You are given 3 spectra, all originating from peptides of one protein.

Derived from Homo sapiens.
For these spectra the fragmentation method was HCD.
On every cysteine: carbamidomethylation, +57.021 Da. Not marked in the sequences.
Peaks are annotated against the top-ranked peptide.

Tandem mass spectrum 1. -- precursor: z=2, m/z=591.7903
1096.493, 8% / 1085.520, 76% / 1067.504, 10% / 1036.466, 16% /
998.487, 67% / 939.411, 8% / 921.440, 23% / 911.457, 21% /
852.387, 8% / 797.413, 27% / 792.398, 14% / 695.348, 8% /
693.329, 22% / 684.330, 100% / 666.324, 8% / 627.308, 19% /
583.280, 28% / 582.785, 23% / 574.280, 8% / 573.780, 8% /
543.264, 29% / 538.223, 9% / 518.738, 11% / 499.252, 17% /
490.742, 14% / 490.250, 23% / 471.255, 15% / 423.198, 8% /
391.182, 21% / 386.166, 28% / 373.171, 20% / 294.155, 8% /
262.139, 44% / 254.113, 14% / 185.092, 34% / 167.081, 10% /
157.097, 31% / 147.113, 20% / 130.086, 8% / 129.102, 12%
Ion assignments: {"y1 +K": 147.113, "y2 +D": 262.139, "y3 +E": 391.182, "y4 +V": 490.250, "y5 +H": 627.308, "y6 +G": 684.330, "y7 +I": 797.413, "y8 +N": 911.457, "y9 +S": 998.487, "y10 +S": 1085.520, "y10++": 543.264, "b2 +PS": 185.092, "b4 +SN": 386.166, "b5 +I": 499.252, "b7 +GH": 693.329, "b8 +V": 792.398, "b9 +E": 921.440, "b10 +D": 1036.466, "b10++": 518.738, "y1-H2O": 129.102, "y1-NH3": 130.086, "y3-H2O": 373.171, "y6-H2O": 666.324, "y9-H2O++": 490.742, "y10-H2O": 1067.504, "b2-H2O": 167.081, "b3-H2O": 254.113, "a2": 157.097, "a5": 471.255, "prec-H2O++": 582.785, "prec-NH3++": 583.280, "int(GHV)": 294.155, "int(GHVE)": 423.198}
Proposed peptide: PSSNIGHVEDK [99%]

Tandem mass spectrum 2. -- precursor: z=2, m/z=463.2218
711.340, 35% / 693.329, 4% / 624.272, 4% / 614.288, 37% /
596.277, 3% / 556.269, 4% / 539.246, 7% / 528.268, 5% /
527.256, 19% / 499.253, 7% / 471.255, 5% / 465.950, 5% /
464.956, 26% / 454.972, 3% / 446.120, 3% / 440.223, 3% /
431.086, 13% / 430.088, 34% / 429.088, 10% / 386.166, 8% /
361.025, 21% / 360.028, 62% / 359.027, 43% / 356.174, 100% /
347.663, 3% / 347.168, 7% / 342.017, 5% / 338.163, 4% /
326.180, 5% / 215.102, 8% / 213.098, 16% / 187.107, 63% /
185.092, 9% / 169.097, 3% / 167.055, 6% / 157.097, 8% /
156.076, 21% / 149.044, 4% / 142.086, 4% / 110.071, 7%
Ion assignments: {"y1 +H": 156.076, "y2 +G": 213.098, "y3 +I": 326.180, "y4 +N": 440.223, "y5 +S": 527.256, "y6 +S": 614.288, "y7 +P": 711.340, "y7++": 356.174, "b2 +DV": 215.102, "y6-H2O": 596.277, "y7-H2O": 693.329, "y7-H2O++": 347.168, "y7-NH3++": 347.663, "a2": 187.107, "int(PS-CO)": 157.097, "int(PS)": 185.092, "int(PSSN)": 386.166, "int(PSSNI)": 499.253, "int(PSSNIG)": 556.269, "Imm-H": 110.071}
Proposed peptide: DVPSSNIGH [99%]

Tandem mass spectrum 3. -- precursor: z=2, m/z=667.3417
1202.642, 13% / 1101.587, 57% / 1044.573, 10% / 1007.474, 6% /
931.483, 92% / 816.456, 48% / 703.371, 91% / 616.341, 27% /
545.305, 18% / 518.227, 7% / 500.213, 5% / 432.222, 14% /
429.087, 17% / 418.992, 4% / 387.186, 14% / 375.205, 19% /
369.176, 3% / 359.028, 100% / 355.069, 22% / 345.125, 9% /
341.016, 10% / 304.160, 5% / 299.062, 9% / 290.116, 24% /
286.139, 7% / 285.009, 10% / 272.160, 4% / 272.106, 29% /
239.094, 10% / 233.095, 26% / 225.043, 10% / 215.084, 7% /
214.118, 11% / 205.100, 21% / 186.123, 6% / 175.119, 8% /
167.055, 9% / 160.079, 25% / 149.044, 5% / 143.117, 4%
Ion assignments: {"y1 +R": 175.119, "y2 +E": 304.160, "y3 +Q": 432.222, "y4 +I": 545.305, "y5 +A": 616.341, "y6 +S": 703.371, "y7 +L": 816.456, "y8 +D": 931.483, "y9 +L": 1044.573, "y10 +G": 1101.587, "y11 +T": 1202.642, "b2 +MT": 233.095, "b3 +G": 290.116, "b5 +LD": 518.227, "b2-H2O": 215.084, "b3-H2O": 272.106, "b5-H2O": 500.213, "a2": 205.100, "int(TGL)": 272.160, "int(GLD)": 286.139, "int(TGLD)": 387.186}
Proposed peptide: MTGLDLSAIQER [99%]

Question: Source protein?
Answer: Lymphocyte transmembrane adapter 1 (LAX1, Q8IWV1).

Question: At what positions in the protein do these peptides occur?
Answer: MTGLDLSAIQER (271-282), DVPSSNIGH (312-320), PSSNIGHVEDK (314-324).

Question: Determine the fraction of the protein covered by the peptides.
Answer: Of 398 residues, they cover 25 (6%).